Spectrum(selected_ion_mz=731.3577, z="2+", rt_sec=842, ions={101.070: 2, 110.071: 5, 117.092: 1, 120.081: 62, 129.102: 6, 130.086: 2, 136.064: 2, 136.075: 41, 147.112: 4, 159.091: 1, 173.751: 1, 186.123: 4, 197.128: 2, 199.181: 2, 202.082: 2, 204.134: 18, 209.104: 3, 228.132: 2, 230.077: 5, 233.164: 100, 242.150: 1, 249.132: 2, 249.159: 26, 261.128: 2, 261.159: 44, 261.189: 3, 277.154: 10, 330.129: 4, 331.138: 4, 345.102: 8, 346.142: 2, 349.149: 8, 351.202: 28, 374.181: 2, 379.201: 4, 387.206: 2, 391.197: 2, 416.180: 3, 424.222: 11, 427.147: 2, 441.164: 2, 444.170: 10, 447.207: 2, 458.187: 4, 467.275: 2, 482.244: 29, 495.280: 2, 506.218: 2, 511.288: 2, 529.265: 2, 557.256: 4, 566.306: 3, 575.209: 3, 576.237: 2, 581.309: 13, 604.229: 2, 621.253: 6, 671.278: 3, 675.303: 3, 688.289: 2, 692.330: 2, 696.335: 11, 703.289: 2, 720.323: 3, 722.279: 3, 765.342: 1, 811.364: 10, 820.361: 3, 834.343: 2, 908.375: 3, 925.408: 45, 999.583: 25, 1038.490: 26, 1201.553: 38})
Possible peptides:
  FIYLNDDVMFGK - 99%
Molecular formula: C69H100N14O19S | Calculated mass: 1460.7010 Da | Matched intensity: 81% | Cleavages seen: 10 of 11 | Neutral mass: 1460.701 Da | Order not shown by the fragments: F1-I2
Labelled peaks: 120.081 [imm F] | 129.102 [y1-H2O] | 130.086 [y1-NH3] | 136.075 [imm Y] | 147.112 [y1] | 186.123 [y2-H2O] | 202.082 [int(ND-CO)] | 204.134 [y2] | 228.132 [int(LN)] | 230.077 [int(ND)] | 233.164 [a2] | 249.159 [int(IY-CO)] | 261.159 [b2] | 277.154 [int(IY)] | 330.129 [int(DDV)] | 345.102 [int(NDD)] | 346.142 [int(DVM)] | 351.202 [y3] | 391.197 [int(YLN)] | 424.222 [b3] | 444.170 [int(NDDV)] | 458.187 [int(LNDD)] | 482.244 [y4] | 581.309 [y5] | 696.335 [y6] | 811.364 [y7] | 908.375 [y8-NH3] | 925.408 [y8] | 1038.490 [y9] | 1201.553 [y10]

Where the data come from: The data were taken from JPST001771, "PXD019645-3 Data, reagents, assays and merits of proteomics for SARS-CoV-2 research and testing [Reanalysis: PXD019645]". Recorded for this sample: material: cells. Enzyme used for proteolysis: trypsin. The data come from Orbitrap Fusion Lumos.